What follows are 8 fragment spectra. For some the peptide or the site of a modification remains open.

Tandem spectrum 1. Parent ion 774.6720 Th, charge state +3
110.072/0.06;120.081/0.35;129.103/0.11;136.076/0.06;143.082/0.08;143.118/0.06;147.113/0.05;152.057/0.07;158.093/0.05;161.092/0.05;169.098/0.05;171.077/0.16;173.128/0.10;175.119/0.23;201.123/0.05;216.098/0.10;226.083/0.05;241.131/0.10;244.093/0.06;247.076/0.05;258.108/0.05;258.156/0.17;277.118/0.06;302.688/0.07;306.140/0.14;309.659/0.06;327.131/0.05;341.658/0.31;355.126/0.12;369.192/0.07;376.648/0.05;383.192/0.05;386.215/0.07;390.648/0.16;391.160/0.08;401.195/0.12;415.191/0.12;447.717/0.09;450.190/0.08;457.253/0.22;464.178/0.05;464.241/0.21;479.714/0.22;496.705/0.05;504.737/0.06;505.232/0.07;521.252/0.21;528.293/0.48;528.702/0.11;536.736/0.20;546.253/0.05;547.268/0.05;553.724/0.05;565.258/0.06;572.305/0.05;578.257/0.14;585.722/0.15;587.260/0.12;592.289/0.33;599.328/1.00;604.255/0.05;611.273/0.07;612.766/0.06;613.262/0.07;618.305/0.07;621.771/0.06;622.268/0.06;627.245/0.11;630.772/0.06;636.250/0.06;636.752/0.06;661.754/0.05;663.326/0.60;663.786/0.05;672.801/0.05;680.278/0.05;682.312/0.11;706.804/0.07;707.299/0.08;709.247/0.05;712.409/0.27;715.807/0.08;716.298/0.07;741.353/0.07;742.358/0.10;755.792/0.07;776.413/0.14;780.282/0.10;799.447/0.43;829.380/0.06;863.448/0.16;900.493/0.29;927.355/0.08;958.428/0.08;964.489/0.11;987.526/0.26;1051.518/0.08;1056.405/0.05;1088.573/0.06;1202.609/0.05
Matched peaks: 175.119 = y1 +R | 521.252 = y4 +AQM[Oxidation] | 592.289 = y5 +A | 663.326 = y6 +A | 776.413 = y7 +I | 863.448 = y8 +S | 964.489 = y9 +T | 1051.518 = y10 +S | 258.156 = b2 +TR | 709.247 = b5 +S[Phospho]HM[Oxidation] | 355.126 = b5^2+ | 780.282 = b6 +A | 390.648 = b6^2+ | 927.355 = b7 +F | 464.178 = b7^2+ | 1056.405 = b8 +E | 528.702 = b8^2+ | 585.722 = b9^2+ +N | 636.250 = b10^2+ +T | 158.093 = y1-NH3 | 386.215 = y3-CH4SO | 457.253 = y4-CH4SO | 528.293 = y5-CH4SO | 599.328 = y6-CH4SO | 712.409 = y7-CH4SO | 799.447 = y8-CH4SO | 900.493 = y9-CH4SO | 987.526 = y10-CH4SO | 1088.573 = y11-CH4SO | 1202.609 = y12-CH4SO | 241.131 = b2-NH3 | 464.241 = b4-H3PO4 | 611.273 = b5-H3PO4 | 306.140 = b5-H3PO4^2+ | 682.312 = b6-H3PO4 | 716.298 = b6-CH4SO | 341.658 = b6-H3PO4^2+ | 829.380 = b7-H3PO4 | 415.191 = b7-H3PO4^2+ | 958.428 = b8-H3PO4 | 479.714 = b8-H3PO4^2+ | 536.736 = b9-H3PO4^2+ | 587.260 = b10-H3PO4^2+ | 627.245 = b10-H2O^2+ | 630.772 = b11-H3PO4^2+ | 143.082 = internal-AA | 173.128 = internal-SI-CO | 201.123 = internal-SI | 216.098 = internal-NT | 226.083 = internal-EN-H2O | 244.093 = internal-EN | 277.118 = internal-FE | 391.160 = internal-FEN | 110.072 = Imm-H | 120.081 = Imm-F | 636.752 = b10^2+ 13C
Possible peptides:
  TRS[Phospho]HM[Oxidation]AFENTSTSIAAAQM[Oxidation]R, very likely, 95%
Observed mass: 2320.994 Da

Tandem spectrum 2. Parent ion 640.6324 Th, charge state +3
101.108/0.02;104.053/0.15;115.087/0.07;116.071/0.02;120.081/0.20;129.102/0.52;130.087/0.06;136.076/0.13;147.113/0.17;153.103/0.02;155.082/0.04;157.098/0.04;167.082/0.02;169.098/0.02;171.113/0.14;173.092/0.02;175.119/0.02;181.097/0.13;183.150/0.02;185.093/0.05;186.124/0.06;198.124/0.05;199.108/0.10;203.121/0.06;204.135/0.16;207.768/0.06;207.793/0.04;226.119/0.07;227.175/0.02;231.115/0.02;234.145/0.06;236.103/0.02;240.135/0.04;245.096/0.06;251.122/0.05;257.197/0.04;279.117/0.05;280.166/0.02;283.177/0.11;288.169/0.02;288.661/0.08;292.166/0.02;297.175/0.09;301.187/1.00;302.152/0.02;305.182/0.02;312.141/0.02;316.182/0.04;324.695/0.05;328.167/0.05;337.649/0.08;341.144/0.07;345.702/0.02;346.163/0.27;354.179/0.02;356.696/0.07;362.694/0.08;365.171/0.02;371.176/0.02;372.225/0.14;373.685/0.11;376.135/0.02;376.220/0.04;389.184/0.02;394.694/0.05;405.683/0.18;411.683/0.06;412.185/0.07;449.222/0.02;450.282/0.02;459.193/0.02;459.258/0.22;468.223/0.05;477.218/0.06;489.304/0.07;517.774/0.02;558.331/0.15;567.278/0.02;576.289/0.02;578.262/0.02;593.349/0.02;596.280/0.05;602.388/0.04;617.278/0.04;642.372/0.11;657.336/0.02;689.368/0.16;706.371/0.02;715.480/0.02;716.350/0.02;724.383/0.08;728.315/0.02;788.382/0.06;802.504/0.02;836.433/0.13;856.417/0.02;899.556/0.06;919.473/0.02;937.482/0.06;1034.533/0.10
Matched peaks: 147.113 = y1 +K | 204.135 = y2 +G | 301.187 = y3 +P | 372.225 = y4 +A | 459.258 = y5 +S | 558.331 = y6 +V | 689.368 = y7 +M | 836.433 = y8 +F | 937.482 = y9 +T | 1034.533 = y10 +P | 517.774 = y10^2+ | 257.197 = b2 +KK | 129.102 = b2^2+ | 130.087 = y1-NH3 | 186.124 = y2-H2O | 283.177 = y3-H2O | 919.473 = y9-H2O | 657.336 = b6-H3PO4 | 788.382 = b7-H3PO4 | 394.694 = b7-H3PO4^2+ | 567.278 = b10-H3PO4^2+ | 101.108 = a1 | 155.082 = internal-PG | 169.098 = internal-AP | 171.113 = internal-PT-CO | 181.097 = internal-PT-H2O | 199.108 = internal-PT | 203.121 = internal-MV-CO | 226.119 = internal-APG | 231.115 = internal-MV | 245.096 = internal-PM[Oxidation] | 251.122 = internal-FM-CO | 279.117 = internal-FM | 376.135 = internal-PM[Oxidation]M | 389.184 = internal-MVSA | 477.218 = internal-MPTF | 576.289 = internal-PTFMV | 104.053 = Imm-M | 120.081 = Imm-F
Possible peptides:
  KKSS[Phospho]PM[Oxidation]MPTFMVSAPGK, toss-up, 60%
  KKS[Phospho]SPM[Oxidation]MPTFMVSAPGK, long shot, 25%
  KKSS[Phospho]PMM[Oxidation]PTFMVSAPGK, long shot, 15%
Observed mass: 1918.875 Da

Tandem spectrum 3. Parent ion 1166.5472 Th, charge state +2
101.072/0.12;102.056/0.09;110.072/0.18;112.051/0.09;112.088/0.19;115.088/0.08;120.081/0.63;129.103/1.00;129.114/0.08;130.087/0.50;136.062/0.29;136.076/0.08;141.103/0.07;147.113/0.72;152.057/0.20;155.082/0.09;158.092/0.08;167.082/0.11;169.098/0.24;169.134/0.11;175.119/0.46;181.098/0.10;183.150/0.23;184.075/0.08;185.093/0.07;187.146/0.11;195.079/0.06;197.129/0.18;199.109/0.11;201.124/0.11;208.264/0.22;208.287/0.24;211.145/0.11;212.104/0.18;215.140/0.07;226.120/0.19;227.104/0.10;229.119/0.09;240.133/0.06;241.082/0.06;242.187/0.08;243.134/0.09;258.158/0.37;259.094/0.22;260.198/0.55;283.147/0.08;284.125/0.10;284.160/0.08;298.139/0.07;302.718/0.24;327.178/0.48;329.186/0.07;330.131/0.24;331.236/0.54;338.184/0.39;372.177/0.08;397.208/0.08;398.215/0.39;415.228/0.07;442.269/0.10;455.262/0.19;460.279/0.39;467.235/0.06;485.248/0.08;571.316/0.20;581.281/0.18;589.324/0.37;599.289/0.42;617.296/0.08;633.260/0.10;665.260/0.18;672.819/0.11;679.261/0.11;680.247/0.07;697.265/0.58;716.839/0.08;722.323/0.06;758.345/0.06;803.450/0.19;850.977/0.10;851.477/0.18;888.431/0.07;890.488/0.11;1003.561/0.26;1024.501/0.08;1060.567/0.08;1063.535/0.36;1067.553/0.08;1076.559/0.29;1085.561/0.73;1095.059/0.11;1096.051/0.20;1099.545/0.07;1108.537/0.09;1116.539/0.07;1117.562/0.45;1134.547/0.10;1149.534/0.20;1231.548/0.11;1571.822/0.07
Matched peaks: 147.113 = y1 +K | 260.198 = y2 +L | 331.236 = y3 +A | 460.279 = y4 +E | 589.324 = y5 +E | 803.450 = y7 +TI | 890.488 = y8 +S | 1003.561 = y9 +L | 258.158 = b2 +RT | 697.265 = b6 | 665.260 = b12^2+ | 129.103 = y1-H2O | 130.087 = y1-NH3 | 242.187 = y2-H2O | 442.269 = y4-H2O | 571.316 = y5-H2O | 1571.822 = y15-CH4SO | 327.178 = b3-H3PO4 | 398.215 = b4-H3PO4 | 485.248 = b5-H3PO4 | 599.289 = b6-H3PO4 | 679.261 = b6-H2O | 680.247 = b6-NH3 | 1231.548 = b12-H3PO4 | 672.819 = b13-H3PO4^2+ | 129.114 = a1 | 1117.562 = prec-H3PO4^2+ | 1134.547 = prec-CH4SO^2+ | 330.131 = internal-EEA | 372.177 = internal-IEE | 415.228 = internal-SVDL | 633.260 = internal-PM[Oxidation]SSVD | 102.056 = Imm-E | 112.088 = Imm-R-NH3
Possible peptides:
  RTS[Phospho]ASNPM[Oxidation]SSVDLSTIEEALK, likely, 80%
  RT[Phospho]SASNPM[Oxidation]SSVDLSTIEEALK, long shot, 5%
  RTSAS[Phospho]NPM[Oxidation]SSVDLSTIEEALK, long shot, 5%
Observed mass: 2331.080 Da

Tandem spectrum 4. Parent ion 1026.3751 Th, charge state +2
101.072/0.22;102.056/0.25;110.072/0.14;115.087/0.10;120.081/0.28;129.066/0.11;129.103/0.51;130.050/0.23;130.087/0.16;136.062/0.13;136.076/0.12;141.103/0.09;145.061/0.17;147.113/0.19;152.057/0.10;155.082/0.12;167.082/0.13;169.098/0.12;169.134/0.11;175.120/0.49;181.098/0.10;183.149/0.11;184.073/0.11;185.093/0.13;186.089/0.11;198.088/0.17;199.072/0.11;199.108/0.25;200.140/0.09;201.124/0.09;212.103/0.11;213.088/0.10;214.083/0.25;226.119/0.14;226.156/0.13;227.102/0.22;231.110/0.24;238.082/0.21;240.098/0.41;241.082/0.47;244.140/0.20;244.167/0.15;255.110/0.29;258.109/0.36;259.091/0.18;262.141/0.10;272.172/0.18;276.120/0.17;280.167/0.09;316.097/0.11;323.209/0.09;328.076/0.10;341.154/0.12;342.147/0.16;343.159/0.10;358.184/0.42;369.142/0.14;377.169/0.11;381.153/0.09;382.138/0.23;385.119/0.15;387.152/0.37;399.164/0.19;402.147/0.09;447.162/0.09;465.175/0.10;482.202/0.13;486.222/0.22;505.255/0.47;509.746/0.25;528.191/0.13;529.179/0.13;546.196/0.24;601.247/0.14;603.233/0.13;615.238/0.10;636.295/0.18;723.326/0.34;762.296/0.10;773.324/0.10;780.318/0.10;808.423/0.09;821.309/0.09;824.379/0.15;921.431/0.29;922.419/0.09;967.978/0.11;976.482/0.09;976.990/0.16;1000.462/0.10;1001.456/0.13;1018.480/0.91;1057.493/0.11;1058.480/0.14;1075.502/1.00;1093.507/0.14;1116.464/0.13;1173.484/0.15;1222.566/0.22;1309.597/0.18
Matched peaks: -
Possible peptides: not identified
Observed mass: 2050.736 Da

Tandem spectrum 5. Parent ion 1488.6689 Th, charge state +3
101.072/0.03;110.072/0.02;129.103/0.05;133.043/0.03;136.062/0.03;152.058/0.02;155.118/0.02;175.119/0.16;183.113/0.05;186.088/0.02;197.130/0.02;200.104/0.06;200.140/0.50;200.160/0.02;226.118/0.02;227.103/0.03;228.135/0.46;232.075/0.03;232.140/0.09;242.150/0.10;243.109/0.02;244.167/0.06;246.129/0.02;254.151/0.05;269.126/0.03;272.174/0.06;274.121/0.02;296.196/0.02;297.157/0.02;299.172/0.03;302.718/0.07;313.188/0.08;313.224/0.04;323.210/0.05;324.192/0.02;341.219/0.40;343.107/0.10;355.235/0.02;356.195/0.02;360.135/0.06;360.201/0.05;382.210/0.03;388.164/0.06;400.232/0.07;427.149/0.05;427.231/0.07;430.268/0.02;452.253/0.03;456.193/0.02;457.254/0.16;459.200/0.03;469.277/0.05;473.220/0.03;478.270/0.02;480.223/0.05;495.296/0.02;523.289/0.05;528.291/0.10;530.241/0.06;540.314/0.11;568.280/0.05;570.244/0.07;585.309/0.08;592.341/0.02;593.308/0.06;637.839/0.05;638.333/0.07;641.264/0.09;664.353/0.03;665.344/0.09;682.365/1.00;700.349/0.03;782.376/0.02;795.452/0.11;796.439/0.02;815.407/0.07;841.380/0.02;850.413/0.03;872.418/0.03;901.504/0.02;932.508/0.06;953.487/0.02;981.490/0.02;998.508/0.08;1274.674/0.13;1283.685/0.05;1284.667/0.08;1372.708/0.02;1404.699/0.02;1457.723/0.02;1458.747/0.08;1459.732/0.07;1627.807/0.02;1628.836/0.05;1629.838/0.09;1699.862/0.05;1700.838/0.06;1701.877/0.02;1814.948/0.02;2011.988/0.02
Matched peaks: -
Possible peptides: no confident match
Observed mass: 4462.985 Da

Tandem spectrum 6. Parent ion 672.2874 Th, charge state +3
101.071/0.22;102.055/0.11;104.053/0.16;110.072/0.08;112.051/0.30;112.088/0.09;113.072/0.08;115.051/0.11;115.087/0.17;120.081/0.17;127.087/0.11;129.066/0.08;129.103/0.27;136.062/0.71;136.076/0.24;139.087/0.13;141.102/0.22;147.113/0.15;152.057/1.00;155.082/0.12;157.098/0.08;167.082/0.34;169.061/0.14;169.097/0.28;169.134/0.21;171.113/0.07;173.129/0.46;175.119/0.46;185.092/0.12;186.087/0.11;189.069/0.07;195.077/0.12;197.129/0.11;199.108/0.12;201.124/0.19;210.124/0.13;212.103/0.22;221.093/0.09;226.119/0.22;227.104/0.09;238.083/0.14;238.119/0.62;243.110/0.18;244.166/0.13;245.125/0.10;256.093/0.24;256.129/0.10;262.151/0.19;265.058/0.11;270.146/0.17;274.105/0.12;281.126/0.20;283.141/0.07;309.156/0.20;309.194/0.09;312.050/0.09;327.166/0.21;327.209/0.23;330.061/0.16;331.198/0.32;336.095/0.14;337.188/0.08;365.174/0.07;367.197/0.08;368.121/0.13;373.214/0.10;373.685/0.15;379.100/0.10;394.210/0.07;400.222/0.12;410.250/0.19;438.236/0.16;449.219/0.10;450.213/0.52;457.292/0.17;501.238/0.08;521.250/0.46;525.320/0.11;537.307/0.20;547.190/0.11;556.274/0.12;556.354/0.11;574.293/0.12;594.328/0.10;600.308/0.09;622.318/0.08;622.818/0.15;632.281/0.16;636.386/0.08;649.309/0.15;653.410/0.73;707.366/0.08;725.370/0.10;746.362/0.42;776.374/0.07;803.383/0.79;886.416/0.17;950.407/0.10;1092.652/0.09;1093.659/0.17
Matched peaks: 175.119 = y1 +R | 262.151 = y2 +S | 450.213 = y4 +GM | 521.250 = y5 +A | 649.309 = y6 +Q | 746.362 = y7 +P | 373.685 = y7^2+ | 803.383 = y8 +G | 201.124 = b2 +SI | 368.121 = b3 +S[Phospho] | 245.125 = y2-NH3 | 632.281 = y6-NH3 | 365.174 = y7-NH3^2+ | 886.416 = y9-CH4SO | 270.146 = b3-H3PO4 | 367.197 = b4-H3PO4 | 438.236 = b5-H3PO4 | 537.307 = b6-H3PO4 | 594.328 = b7-H3PO4 | 725.370 = b8-H3PO4 | 173.129 = a2 | 243.110 = internal-GGQ | 283.141 = internal-GPQ | 336.095 = internal-S[Phospho]PA | 101.071 = Imm-Q | 104.053 = Imm-M | 112.088 = Imm-R-NH3
Possible peptides:
  SIS[Phospho]PAVGMGGQM[Oxidation]GPQAGMSR, very likely, 95%
  S[Phospho]ISPAVGMGGQM[Oxidation]GPQAGMSR, long shot, 5%
Observed mass: 2013.840 Da

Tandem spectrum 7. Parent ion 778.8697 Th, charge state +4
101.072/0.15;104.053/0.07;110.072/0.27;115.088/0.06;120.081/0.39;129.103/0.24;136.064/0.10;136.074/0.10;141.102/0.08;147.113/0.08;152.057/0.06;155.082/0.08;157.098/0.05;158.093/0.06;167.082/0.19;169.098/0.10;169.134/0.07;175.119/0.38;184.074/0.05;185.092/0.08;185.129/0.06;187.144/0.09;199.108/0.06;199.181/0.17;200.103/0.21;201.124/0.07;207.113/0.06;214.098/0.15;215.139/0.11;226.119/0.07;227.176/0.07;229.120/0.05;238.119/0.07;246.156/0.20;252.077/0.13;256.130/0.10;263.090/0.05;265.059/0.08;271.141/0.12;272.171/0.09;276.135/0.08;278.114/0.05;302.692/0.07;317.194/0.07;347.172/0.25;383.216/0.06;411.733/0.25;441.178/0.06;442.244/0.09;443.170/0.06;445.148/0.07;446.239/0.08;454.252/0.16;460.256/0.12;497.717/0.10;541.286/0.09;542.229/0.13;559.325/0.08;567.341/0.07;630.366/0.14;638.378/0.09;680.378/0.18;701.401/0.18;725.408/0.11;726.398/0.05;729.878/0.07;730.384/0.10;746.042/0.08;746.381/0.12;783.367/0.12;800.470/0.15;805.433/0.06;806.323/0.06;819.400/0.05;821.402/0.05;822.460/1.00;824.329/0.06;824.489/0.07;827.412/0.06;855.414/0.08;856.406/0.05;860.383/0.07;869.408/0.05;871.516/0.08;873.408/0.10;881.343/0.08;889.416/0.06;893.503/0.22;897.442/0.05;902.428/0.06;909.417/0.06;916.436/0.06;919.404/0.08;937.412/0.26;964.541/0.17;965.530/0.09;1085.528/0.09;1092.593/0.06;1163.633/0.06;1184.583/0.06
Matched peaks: -
Possible peptides: unknown
Observed mass: 3111.450 Da

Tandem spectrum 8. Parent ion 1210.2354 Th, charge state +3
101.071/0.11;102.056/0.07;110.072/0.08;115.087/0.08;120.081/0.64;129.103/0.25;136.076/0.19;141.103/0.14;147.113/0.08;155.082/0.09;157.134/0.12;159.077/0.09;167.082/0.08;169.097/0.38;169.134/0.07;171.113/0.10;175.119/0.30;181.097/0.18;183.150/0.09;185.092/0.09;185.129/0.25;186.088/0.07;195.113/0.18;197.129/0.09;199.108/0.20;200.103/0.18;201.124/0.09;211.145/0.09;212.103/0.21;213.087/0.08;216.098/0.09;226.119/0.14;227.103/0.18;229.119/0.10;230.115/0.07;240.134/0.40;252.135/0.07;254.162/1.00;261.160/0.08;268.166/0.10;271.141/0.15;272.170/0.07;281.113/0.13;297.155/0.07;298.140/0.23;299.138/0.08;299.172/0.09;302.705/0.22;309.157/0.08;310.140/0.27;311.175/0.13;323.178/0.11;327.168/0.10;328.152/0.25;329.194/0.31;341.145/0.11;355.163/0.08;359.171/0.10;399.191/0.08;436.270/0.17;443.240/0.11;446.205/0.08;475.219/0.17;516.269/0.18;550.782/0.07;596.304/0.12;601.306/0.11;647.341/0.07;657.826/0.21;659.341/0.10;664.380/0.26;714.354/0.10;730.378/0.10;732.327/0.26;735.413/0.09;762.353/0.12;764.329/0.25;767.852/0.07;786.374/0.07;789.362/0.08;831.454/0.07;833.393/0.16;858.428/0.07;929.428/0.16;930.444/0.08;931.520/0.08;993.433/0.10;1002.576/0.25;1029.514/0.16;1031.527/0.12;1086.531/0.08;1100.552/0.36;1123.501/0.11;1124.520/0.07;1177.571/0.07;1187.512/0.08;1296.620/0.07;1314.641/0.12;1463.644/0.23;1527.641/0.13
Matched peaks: 175.119 = y1 +R | 329.194 = y3 +PG | 443.240 = y4 +N | 601.306 = y6 +SA | 789.362 = y8 +GM | 993.433 = y10 +GM[Oxidation] | 1187.512 = y12 +GH | 1527.641 = y16 | 764.329 = y16^2+ | 254.162 = b2 +RP | 647.341 = b5 +S[Phospho]IL | 762.353 = b6 +D | 833.393 = b7 +A | 930.444 = b8 +P | 1029.514 = b9 +V | 1100.552 = b10 +A | 550.782 = b10^2+ | 714.354 = b13^2+ +PTE | 929.428 = y10-CH4SO | 1123.501 = y12-CH4SO | 1463.644 = y16-CH4SO | 732.327 = y16-CH4SO^2+ | 323.178 = b3-H3PO4 | 436.270 = b4-H3PO4 | 664.380 = b6-H3PO4 | 735.413 = b7-H3PO4 | 931.520 = b9-H3PO4 | 1002.576 = b10-H3PO4 | 226.119 = internal-APG | 240.134 = internal-AAP | 268.166 = internal-APV | 271.141 = internal-AAQ | 297.155 = internal-AAPG | 310.140 = internal-PTE-H2O | 328.152 = internal-PTE | 341.145 = internal-PGAD | 399.191 = internal-APTE | 475.219 = internal-PTEF | 659.341 = internal-PTEFLA | 101.071 = Imm-Q | 102.056 = Imm-E | 110.072 = Imm-H | 120.081 = Imm-F | 1124.520 = y12-CH4SO 13C
Possible peptides:
  RPS[Phospho]ILDAPVAPTEFLAAQAAPGADGHGM[Oxidation]GMSANPGR picked at isotope +2, very likely, 95%
Observed mass: 3627.684 Da (M+2 peak)

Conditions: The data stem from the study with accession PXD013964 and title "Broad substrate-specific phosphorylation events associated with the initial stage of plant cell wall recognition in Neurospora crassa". The sample was taken from Neurospora crassa. Recorded on Q Exactive.